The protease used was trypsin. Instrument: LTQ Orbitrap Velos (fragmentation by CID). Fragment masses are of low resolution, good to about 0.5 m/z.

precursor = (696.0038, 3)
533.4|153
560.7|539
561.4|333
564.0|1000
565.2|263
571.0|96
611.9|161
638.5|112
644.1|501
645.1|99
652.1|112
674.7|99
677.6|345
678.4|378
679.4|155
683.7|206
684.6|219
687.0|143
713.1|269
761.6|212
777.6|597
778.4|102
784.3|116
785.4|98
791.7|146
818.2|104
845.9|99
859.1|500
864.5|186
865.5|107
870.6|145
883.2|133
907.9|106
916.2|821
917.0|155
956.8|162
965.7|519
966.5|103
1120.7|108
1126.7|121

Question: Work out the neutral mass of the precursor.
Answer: The m/z less the proton mass (1.00728), all multiplied by 3, is 2084.990 Da.

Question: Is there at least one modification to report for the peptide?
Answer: No reportable modification.

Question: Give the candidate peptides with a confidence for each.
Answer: GVVNYEAGRFEDALNEFR 0.99

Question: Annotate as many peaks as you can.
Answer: 678.4 y5, 864.5 y7 +DA, 571.0 y9 2+ +FE, 677.6 y11 2+ +GR, 713.1 y12 2+ +A, 777.6 y13 2+ +E, 859.1 y14 2+ +Y, 916.2 y15 2+ +N, 965.7 y16 2+ +V, 644.1 y16 3+, 533.4 b5, 611.9 b11 2+, 761.6 b14 2+ +DAL, 883.2 b16 2+ +NE, 956.8 b17 2+ or y16-H2O 2+, 679.4 y5 isotope, 865.5 y7 isotope

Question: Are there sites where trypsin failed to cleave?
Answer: The number of missed sites is 1: after R9.

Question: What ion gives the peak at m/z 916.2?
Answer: m/z 916.2, ion y15 2+, the last 15 residues (NYEAGRFEDALNEFR), charge 2+.

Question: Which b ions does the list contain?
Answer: b5, b11, b14 and b16.

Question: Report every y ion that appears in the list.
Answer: y5, y7, y9, y11, y12, y13, y14, y15 and y16.